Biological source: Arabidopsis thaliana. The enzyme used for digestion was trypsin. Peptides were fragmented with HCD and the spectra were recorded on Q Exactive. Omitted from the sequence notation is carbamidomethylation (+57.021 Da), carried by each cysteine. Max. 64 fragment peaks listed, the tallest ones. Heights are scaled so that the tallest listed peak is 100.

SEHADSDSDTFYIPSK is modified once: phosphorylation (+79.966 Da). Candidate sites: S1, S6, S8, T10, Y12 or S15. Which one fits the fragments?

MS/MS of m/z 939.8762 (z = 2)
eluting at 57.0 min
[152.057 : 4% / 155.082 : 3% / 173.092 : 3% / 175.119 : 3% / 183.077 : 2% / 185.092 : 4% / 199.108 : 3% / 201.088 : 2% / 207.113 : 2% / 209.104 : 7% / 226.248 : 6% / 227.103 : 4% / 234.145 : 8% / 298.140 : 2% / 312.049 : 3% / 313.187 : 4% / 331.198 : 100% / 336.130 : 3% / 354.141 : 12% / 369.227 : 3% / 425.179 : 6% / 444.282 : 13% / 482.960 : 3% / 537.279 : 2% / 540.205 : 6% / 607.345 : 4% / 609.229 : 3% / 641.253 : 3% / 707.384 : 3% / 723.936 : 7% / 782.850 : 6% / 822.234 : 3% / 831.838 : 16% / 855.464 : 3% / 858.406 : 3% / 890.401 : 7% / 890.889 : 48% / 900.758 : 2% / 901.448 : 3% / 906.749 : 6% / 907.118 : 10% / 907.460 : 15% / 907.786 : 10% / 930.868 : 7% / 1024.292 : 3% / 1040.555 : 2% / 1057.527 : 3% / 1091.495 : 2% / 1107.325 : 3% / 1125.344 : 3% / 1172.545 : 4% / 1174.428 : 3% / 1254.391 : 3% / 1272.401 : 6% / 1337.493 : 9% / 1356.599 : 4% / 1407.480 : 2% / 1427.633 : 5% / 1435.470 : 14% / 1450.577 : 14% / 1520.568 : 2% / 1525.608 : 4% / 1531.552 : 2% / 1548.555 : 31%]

The evidence from b7 at 822.234, y9 at 1057.527 and y10 at 1172.545 fits S6 and not S8. The assignment to S6 agrees with b7 at 822.234, b9 at 1024.292 and y10 at 1172.545, while the assignment to T10 does not. S6, not S1, is consistent with b3 at 354.141, b4 at 425.179 and y14++ at 831.838. The modified site is S6, giving SEHADS[+79.9663]DSDTFYIPSK.

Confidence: 0.99
Peak assignments: 185.09: internal-PS, 209.10: internal-HA, 234.15: y2, 313.19: y3-H2O, 331.20: y3, 336.13: b3-H2O, 354.14: b3, 425.18: b4, 444.28: y4, 540.21: b5, 607.35: y5, 609.23: b6-H3PO4, 782.85: y14-H3PO4++, 822.23: b7, 831.84: y14++, 855.46: y7, 890.89: precursor-H3PO4++, 930.87: precursor-H2O++, 1024.29: b9, 1057.53: y9, 1107.33: b10-H2O, 1125.34: b10, 1172.55: y10, 1174.43: b11-H3PO4, 1254.39: b11-H2O, 1272.40: b11, 1337.49: b12-H3PO4, 1356.60: y12-H3PO4, 1407.48: a12, 1427.63: y13-H3PO4, 1435.47: b12, 1450.58: b13-H3PO4, 1520.57: a13, 1525.61: y13, 1548.56: b13